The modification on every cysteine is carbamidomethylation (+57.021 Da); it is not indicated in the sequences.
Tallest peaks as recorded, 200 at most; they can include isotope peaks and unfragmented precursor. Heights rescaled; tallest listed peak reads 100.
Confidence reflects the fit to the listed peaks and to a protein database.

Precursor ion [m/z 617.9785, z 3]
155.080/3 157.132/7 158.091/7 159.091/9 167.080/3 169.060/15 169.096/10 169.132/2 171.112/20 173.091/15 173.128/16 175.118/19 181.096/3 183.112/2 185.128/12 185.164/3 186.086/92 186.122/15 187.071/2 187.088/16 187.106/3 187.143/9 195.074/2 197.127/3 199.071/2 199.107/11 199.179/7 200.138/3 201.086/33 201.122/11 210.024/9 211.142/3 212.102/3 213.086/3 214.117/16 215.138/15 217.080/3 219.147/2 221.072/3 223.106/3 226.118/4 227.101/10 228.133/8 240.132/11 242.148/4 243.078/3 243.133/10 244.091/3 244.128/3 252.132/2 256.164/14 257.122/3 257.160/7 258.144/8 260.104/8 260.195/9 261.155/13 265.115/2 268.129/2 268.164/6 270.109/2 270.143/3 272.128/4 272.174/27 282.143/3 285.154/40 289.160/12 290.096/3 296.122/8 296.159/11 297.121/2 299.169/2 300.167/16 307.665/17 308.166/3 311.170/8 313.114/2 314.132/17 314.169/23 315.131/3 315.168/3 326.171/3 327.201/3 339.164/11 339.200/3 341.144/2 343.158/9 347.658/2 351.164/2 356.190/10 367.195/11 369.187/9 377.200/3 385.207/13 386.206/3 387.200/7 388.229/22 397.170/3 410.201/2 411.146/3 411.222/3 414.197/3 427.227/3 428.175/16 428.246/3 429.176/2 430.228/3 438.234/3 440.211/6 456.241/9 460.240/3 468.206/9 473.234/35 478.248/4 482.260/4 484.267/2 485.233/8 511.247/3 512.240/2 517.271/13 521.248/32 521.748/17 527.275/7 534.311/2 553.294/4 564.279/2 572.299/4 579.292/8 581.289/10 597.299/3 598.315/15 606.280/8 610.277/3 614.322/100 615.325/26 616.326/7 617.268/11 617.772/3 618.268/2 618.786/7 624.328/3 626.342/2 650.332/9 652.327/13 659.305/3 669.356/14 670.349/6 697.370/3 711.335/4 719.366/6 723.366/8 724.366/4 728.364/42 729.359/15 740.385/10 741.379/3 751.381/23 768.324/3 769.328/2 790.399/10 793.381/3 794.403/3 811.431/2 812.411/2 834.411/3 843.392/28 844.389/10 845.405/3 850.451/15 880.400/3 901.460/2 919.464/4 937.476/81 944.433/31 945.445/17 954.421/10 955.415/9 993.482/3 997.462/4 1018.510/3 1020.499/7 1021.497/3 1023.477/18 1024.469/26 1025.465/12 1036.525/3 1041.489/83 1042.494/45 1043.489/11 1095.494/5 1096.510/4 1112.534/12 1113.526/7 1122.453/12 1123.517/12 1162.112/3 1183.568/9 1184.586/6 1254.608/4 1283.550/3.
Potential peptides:
  ANVAELAAAPTDNPEVNR 0.98
Molecular formula: C77H126N24O29
Theoretical neutral mass: 1850.9123 Da
Mass error: +0.8 ppm
Share of listed intensity explained: 63%
Bond coverage: 16 of 17
Measured neutral mass: 1850.914 Da
Residues whose order the peaks leave open: A1-N2
Peak assignments:
| m/z | ion |
|---|---|
| 614.32 | y5 |
| 186.09 | b2 |
| 1041.49 | y9 |
| 1042.49 | y9 isotope |
| 728.36 | y6 |
| 285.15 | b3 |
| 201.09 | int AE |
| 521.25 | y9++ |
| 944.43 | y8 |
| 843.39 | y7 |
| 615.33 | y5 isotope |
| 1024.47 | y9-NH3 |
| 314.17 | int AEL |
| 388.23 | y3 |
| 171.11 | int VA |
| 175.12 | y1 |
| 1023.48 | y9-H2O |
| 307.67 | y5++ |
| 314.13 | int PTD |
| 521.75 | y9++ isotope |
| 214.12 | int NV |
| 187.09 | b2 isotope |
| 428.18 | int PTDN |
| 215.14 | int EL-CO |
| 186.12 | int NV-CO |
| 173.09 | int AE-CO |
| 169.06 | b2-NH3 |
| 598.32 | b6 |
| 256.16 | int LAA |
| 669.36 | b7 |
| 517.27 | y4 |
| 385.21 | int AELA |
| 652.33 | b7-NH3 |
| 185.13 | int LA |
| 289.16 | y2 |
| 1112.53 | y10 |
| 1025.47 | y9-NH3 isotope |
| 296.16 | int AEL-H2O |
| 240.13 | int AAP |
| 339.16 | b4-NH3 |
| 1043.49 | y9 2nd isotope |
| 199.11 | int PT |
| 227.10 | int PE |
| 356.19 | b4 |
| 740.39 | b8 |
| 844.39 | y7 isotope |
| 581.29 | b6-NH3 |
| 243.13 | int EL |
| 169.10 | int AP |
| 468.21 | b5-NH3 |
| 1183.57 | y11 |
| 343.16 | int EVN |
| 311.17 | int AAAP |
| 723.37 | b8-NH3 |
| 485.23 | b5 |
| 296.12 | int PTD-H2O |
| 157.13 | int LA-CO |
| 158.09 | a2 |
| 616.33 | y5 2nd isotope |
| 257.16 | a3 |
| 440.21 | int NPEV |
| 1095.49 | y10-NH3 |
| 711.34 | y6-NH3 |
| 724.37 | b8-NH3 isotope |
| 1254.61 | y12 |
| 217.08 | int TD |
| 414.20 | int NVAE |
| 308.17 | y5++ isotope |
| 386.21 | int AELA isotope |
| 327.20 | int LAAA |
| 597.30 | y5-NH3 |
| 270.14 | int APT |
| 212.10 | int NP |
| 326.17 | int PEV |
| 181.10 | int PT-H2O |
| 794.40 | b9-NH3 |
| 811.43 | b9 |
| 512.24 | y9-H2O++ |
| 252.13 | int APT-H2O |
| 199.07 | int TD-H2O |
| 268.13 | b3-NH3 |
| 429.18 | int PTDN isotope |
| 341.14 | int NPE |

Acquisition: Proteolysis: trypsin. Measured on Q Exactive.